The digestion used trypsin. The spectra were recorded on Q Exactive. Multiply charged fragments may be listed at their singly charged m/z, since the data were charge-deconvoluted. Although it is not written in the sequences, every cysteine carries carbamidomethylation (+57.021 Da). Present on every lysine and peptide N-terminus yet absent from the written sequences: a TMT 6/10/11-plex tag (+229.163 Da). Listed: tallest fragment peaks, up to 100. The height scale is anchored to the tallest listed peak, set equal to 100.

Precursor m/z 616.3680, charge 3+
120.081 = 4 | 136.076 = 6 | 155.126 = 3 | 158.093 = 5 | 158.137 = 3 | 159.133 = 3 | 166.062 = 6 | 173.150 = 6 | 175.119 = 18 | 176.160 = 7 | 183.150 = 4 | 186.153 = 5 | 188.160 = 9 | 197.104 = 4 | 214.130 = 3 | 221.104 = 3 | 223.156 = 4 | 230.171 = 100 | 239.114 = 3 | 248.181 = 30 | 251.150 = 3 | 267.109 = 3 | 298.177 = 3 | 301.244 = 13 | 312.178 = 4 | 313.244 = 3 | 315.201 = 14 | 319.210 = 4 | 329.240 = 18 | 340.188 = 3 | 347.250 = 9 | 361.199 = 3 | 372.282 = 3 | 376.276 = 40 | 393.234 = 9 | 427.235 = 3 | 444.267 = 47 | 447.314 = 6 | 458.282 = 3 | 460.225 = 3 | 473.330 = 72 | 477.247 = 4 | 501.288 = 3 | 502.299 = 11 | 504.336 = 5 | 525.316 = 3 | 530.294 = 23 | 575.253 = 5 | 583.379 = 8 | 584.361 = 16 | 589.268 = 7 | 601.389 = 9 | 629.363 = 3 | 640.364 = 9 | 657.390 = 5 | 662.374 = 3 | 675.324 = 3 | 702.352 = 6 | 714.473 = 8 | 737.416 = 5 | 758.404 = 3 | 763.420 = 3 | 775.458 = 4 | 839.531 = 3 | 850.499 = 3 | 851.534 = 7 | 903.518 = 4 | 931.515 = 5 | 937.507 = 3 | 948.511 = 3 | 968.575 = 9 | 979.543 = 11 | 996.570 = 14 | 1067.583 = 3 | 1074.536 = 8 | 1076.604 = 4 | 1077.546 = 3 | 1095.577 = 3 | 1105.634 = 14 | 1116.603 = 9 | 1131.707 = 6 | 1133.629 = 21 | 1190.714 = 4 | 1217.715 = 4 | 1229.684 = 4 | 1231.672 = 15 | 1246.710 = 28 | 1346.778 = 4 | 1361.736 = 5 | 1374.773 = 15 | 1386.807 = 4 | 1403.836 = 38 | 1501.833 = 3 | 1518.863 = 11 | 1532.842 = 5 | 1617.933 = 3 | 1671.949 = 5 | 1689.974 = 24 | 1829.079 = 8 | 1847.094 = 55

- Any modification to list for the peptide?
  Yes. On the peptide: deamidation on N2.

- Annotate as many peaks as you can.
  230.17 → whole tag
473.33 → y2
1847.09 → prec
444.27 → b2
376.28 → y1
1403.84 → y10
1246.71 → b9
1133.63 → b8
329.24 → b1
584.36 → y3-NH3
1374.77 → b10
1105.63 → a8
996.57 → b7
301.24 → a1
979.54 → b7-NH3
1518.86 → y11
601.39 → y3
640.36 → b4-NH3
968.58 → a7
1116.60 → b8-NH3
583.38 → y3-H2O
714.47 → y4
851.53 → y5
737.42 → b5-NH3
657.39 → b4
1346.78 → a10
1386.81 → y10-NH3
1229.68 → b9-NH3
223.16 → internal HI-CO
477.25 → internal PLEH
1190.71 → y8
1501.83 → y11-NH3
267.11 → internal EH
251.15 → internal HI
501.29 → b3
340.19 → internal PLE
850.50 → b6-NH3
239.11 → internal EH-CO
214.13 → internal GR

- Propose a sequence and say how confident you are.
  VN[Deamidated]GRPLEHIQPK
Probability: 99%

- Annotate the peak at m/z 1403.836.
  The ion y10 gives the peak at m/z 1403.836; it corresponds to the last 10 residues (GRPLEHIQPK), charge 1+.